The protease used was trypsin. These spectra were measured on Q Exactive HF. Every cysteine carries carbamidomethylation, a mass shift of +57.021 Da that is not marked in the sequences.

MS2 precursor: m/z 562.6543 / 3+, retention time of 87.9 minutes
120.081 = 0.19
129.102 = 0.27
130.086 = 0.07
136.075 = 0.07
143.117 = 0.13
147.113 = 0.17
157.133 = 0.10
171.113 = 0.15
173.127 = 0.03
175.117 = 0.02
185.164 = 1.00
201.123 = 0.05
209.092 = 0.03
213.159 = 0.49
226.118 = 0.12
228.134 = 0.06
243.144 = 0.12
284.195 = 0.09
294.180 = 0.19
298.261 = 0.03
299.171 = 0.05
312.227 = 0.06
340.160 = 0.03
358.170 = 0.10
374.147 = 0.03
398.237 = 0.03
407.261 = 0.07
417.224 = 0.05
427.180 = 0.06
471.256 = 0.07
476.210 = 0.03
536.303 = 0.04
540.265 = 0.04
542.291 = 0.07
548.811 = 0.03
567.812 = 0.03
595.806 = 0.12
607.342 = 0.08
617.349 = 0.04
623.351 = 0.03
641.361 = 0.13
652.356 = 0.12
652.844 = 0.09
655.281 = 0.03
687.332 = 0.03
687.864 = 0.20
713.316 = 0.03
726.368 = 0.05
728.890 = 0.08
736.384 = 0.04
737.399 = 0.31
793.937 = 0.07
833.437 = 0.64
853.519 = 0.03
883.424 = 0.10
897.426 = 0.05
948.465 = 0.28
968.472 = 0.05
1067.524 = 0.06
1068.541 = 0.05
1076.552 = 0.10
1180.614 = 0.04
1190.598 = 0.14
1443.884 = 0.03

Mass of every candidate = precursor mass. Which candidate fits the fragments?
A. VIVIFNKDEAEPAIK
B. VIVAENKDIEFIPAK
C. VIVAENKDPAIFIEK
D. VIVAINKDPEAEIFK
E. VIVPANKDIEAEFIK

D.

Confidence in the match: 99%
Peak assignments: 147.113: y1; 294.180: y2; 407.261: y3; 536.303: y4; 607.342: y5; 736.384: y6; 833.437: y7; 417.224: y7 2+; 948.465: y8; 1076.552: y9; 1190.598: y10; 595.806: y10 2+; 652.356: y11 2+; 687.864: y12 2+; 737.399: y13 2+; 793.937: y14 2+; 213.159: b2; 312.227: b3; 853.519: b8; 129.102: y1-H2O; 130.086: y1-NH3; 728.890: y13-NH3 2+; 185.164: a2; 143.117: internal VA-CO; 171.113: internal VA; 228.134: internal IN; 243.144: internal NK; 284.195: internal IVA; 299.171: internal AIN; 358.170: internal NKD; 398.237: internal VAIN; 427.180: internal PEAE; 471.256: internal INKD; 540.265: internal PEAEI; 687.332: internal PEAEIF; 120.081: immonium F